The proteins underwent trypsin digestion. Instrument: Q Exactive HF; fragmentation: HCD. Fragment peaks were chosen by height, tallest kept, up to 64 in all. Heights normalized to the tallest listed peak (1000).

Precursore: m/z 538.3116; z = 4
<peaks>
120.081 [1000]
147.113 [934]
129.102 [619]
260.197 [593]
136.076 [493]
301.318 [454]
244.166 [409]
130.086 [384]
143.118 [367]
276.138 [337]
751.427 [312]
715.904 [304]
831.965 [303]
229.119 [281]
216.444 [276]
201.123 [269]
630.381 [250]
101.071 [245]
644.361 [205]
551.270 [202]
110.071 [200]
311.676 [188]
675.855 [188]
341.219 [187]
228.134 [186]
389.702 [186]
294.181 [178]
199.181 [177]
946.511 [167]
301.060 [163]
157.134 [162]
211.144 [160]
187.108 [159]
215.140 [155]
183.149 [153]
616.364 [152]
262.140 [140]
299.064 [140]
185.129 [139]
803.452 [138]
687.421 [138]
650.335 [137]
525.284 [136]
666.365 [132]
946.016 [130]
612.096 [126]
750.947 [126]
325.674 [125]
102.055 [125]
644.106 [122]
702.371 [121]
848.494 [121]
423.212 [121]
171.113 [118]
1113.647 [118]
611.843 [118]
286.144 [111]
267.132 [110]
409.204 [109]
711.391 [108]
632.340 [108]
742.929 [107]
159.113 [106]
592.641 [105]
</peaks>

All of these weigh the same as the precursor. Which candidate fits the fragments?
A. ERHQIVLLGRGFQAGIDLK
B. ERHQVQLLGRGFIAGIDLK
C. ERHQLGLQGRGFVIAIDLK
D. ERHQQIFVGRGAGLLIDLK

Which one? B, ERHQVQLLGRGFIAGIDLK.

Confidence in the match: secure
What each peak is: 147.113 = y1, 260.197 = y2, 616.364 = y6, 630.381 = y12++, 750.947 = y14++, 423.212 = b3, 551.270 = b4, 276.138 = b4++, 650.335 = b5, 325.674 = b5++, 389.702 = b6++, 711.391 = b12++, 803.452 = b14++, 831.965 = b15++, 946.016 = b17++, 129.102 = y1-H2O, 130.086 = y1-NH3, 267.132 = b4-H2O++, 102.055 = a1, 341.219 = int. VQL, 101.071 = immonium Q, 110.071 = immonium H, 120.081 = immonium F, 946.511 = b17++ isotope